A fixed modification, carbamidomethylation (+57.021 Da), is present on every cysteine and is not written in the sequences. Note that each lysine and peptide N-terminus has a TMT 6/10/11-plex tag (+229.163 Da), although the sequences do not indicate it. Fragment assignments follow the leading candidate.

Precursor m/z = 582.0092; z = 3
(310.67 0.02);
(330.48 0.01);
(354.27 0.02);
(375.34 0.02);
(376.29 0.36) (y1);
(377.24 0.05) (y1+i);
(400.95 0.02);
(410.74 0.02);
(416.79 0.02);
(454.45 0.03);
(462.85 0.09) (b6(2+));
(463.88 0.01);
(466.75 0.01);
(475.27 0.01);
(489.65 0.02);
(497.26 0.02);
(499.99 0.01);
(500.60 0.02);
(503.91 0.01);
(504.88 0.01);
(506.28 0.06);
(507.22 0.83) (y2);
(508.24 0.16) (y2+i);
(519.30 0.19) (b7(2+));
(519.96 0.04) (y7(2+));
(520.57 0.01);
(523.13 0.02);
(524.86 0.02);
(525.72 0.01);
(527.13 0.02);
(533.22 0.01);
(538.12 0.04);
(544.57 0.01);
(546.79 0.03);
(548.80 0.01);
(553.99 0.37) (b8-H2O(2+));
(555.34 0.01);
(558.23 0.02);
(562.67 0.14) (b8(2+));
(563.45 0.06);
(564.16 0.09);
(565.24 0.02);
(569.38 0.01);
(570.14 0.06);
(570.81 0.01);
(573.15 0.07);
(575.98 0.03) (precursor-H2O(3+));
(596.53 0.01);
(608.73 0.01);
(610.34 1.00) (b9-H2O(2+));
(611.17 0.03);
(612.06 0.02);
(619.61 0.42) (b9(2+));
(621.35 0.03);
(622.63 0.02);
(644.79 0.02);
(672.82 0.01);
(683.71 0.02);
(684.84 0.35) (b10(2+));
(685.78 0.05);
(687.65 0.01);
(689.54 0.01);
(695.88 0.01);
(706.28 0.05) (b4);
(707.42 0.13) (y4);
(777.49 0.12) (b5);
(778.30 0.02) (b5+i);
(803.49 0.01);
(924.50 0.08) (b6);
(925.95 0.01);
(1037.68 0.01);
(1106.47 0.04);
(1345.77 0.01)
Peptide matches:
- EYLAAFLSLMK (confident)
Modified residues: only the fixed ones
Elemental formula: C77[13C]8H136N14[15N]2O20S
Monoisotopic mass: 1743.0047 Da
Precursor error: +0.6 ppm
Cleavages seen: 7 of 10
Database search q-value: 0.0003
Order not fixed by the main ion series: E1-A4

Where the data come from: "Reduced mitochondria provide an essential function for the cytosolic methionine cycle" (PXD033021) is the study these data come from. Sample: Paratrimastix pyriformis. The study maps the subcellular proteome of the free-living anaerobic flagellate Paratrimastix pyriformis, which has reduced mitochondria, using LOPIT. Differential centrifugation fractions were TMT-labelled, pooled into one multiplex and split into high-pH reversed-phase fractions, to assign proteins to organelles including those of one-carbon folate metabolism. Experimental condition: material: cells; tmt channels: differential centrifugation subcellular fractions (LOPIT). The sample was digested using trypsin. The measurements used Orbitrap Fusion as the mass spectrometer and CID for fragmentation. The fragment scans are low resolution (about ±0.5 m/z).